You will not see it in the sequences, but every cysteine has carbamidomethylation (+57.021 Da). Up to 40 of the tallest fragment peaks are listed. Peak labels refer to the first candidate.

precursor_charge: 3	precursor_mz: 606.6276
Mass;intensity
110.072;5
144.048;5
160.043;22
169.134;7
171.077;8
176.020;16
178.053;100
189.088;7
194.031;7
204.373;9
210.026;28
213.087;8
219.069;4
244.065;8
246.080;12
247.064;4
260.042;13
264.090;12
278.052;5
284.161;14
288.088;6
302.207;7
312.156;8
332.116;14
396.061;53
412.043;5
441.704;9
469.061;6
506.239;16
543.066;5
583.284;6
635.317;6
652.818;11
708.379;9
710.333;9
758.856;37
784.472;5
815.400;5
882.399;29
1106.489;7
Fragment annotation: {"Imm-H": 110.072, "b2-18": 171.077, "b2": 189.088, "b3-18": 284.161, "int PDV": 312.156, "y8^2+": 441.704, "y14^3+": 506.239, "y5": 583.284, "int PDVVSH": 635.317, "y12^2+": 652.818, "y13^2+": 710.333, "y14^2+": 758.856, "y15^2+": 815.400, "y8": 882.399, "y10": 1106.489}
Putative IDs:
1. STLPDVVSHPSDASSYR (prob. 0.90)
Protein's organism: Homo sapiens; Observed mass: 1816.861 Da

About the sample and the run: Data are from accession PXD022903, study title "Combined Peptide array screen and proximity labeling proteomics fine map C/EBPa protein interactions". Sample organism: Homo sapiens. The study maps protein interactions of the transcription factor C/EBPα in myeloid cells, combining peptide array pulldowns (PRISMA) with BioID proximity labeling. In BioID, NB4 cells expressing doxycycline-inducible C/EBPα fused to the BirA* biotin ligase (isoforms p42, p30, and an arginine-to-leucine mutant of p30) are compared with cells expressing the ligase only or with non-induced cells. Recorded for this sample: strain: NB4; material: cells; extract: neutravidin pulldown of biotinylated proteins; method: BioID, label-free DDA, Q Exactive HF-X. Cleaved with trypsin. Fragmentation = HCD.